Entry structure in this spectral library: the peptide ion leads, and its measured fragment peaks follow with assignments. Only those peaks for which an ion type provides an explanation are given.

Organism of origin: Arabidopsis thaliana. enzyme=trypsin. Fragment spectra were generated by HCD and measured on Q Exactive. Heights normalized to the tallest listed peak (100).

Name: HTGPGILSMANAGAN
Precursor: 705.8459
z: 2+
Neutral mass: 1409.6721
No.,peak_mz,rel_int [%],annotation
1,101.071,5,internal AG-CO
2,104.053,19,Imm-M
3,110.072,15,Imm-H
4,129.066,9,internal AG
5,133.061,100,y1
6,155.082,7,internal GP
7,186.088,26,y2-H2O
8,187.072,19,y2-NH3
9,200.103,8,internal AGA
10,201.124,6,internal LS
11,204.098,27,y2
12,219.080,5,internal SM
13,239.114,22,b2
14,243.110,14,y3-H2O
15,257.125,6,internal ANA
16,261.119,16,y3
17,314.147,14,y4-H2O
18,317.128,6,internal MAN
19,332.157,13,y4
20,373.206,20,b8-H2O^2
21,382.209,11,b8^2
22,404.158,7,internal SMAN
23,438.724,12,b9-H2O^2
24,450.210,6,b5
25,474.242,5,b10-H2O^2
26,483.251,11,b10^2
27,535.303,14,a6
28,540.271,7,b11^2
29,545.284,18,b6-H2O
30,563.295,36,b6
31,566.781,12,b12-H2O^2
32,575.789,26,b12^2
33,595.295,5,b13-H2O^2
34,595.785,10,b13-NH3^2
35,648.384,10,a7
36,658.368,13,b7-H2O
37,676.380,36,b7
38,745.402,31,b8-H2O
39,763.414,24,b8
40,876.442,15,b9-H2O
41,894.455,19,b9
42,937.491,6,a10
43,947.481,11,b10-H2O
44,965.491,24,b10
45,1079.534,11,b11
46,1150.573,8,b12
47,1207.583,6,b13
Confidence in the match: 99%